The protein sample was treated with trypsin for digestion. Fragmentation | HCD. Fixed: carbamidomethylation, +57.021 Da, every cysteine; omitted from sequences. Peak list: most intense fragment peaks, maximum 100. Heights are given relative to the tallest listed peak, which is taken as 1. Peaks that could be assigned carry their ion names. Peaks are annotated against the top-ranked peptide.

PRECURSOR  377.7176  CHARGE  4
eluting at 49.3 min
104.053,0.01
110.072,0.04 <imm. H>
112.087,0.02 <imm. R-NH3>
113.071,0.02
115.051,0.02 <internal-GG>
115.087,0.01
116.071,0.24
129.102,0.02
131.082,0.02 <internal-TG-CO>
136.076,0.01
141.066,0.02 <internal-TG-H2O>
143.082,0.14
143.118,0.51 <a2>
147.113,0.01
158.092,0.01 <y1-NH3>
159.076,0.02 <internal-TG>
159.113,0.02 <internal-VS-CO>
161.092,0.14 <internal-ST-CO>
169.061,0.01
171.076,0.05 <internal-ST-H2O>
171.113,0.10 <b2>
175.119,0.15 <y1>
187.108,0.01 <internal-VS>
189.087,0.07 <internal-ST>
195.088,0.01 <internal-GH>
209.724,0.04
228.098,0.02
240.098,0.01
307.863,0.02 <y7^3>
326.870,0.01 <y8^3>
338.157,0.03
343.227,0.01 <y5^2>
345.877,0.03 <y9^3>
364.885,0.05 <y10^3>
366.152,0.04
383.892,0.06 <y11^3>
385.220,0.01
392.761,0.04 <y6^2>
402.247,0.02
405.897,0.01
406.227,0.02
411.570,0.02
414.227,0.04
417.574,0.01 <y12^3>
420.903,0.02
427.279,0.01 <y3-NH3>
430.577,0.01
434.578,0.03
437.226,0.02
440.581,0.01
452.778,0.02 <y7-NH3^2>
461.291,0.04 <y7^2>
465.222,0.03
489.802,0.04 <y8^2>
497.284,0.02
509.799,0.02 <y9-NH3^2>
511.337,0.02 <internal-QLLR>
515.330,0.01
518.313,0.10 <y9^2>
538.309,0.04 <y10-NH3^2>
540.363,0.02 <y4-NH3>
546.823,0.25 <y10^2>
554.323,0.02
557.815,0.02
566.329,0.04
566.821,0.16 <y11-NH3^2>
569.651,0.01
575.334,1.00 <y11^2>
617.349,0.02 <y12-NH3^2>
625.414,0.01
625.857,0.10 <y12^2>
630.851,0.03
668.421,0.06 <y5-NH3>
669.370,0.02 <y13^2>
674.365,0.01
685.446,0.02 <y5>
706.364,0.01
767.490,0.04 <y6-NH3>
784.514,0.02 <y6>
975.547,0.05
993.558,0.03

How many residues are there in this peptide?
Peptide length = 15 residues.

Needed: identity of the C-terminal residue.
Arginine, written R.

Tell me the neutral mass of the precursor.
1506.841 Da, which is the difference m/z − 1.00728 multiplied by 4.

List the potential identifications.
AVSTGGGGHVQLLRR
Confidence in the match: 99%

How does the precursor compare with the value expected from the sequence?
Expected m/z 377.7168; deviation +2.2 ppm.

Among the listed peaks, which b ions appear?
b2.

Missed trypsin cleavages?
1, C-terminal to R14.